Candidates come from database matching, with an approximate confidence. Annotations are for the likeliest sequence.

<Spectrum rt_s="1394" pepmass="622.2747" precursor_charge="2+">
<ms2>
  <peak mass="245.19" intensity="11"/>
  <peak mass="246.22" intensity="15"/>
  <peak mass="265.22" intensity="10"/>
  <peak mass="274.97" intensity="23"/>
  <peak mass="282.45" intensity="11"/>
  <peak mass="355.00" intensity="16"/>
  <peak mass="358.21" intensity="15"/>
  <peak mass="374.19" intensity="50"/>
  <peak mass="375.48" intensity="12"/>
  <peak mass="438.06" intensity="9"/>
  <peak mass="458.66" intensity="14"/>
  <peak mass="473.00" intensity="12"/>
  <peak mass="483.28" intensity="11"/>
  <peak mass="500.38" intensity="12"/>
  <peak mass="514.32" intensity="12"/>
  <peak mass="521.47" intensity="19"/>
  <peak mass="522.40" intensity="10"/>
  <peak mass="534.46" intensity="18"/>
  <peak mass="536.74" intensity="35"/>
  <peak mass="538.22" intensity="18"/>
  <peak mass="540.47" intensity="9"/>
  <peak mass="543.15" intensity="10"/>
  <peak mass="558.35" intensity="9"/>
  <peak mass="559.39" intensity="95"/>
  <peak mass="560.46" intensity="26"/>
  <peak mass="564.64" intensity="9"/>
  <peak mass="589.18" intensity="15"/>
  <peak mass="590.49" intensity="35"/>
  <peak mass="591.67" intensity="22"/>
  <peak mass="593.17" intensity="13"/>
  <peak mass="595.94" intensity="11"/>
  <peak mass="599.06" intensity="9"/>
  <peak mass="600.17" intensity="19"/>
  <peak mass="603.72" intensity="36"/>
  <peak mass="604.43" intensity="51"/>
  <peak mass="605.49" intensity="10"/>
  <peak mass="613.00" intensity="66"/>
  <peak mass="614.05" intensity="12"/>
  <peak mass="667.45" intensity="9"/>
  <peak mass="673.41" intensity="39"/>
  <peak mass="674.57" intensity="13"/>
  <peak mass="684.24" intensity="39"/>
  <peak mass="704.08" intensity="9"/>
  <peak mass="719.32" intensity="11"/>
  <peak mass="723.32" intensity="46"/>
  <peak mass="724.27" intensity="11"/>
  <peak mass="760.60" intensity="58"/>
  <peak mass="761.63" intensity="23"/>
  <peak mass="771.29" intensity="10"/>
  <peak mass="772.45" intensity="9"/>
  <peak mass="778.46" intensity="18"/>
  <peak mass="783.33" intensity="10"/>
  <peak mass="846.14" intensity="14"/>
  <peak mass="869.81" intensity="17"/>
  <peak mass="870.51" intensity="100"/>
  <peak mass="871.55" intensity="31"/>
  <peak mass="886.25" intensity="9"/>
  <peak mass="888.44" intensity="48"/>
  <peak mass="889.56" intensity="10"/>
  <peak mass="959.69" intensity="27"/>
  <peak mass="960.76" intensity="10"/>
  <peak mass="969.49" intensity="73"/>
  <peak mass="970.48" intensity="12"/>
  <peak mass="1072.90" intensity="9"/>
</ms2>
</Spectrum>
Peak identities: y3 358.21; y6 723.32; y7 870.51; y8 969.49; b2 274.97; b3 374.19; b5 684.24; b6 771.29; b7 886.25; p-H2O++ 613.00; y6 isotope 724.27; y7 isotope 871.55; y8 isotope 970.48
Best candidate: NC(+57.02)VFYSDPNK
Confidence in the match: very high
Alternative assignments: none close
Formula: C54H78N14O18S | Backbone bonds with an ion: 6 of 9

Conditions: Recorded for this sample: organism: Thraustochytrium sp; strain: ATCC 26185; material: cells; treatment: NaCl 0 g/L. Proteolysis: trypsin. For these spectra the fragmentation method was CID. Low-resolution MS/MS; allow 0.5 m/z on fragment masses.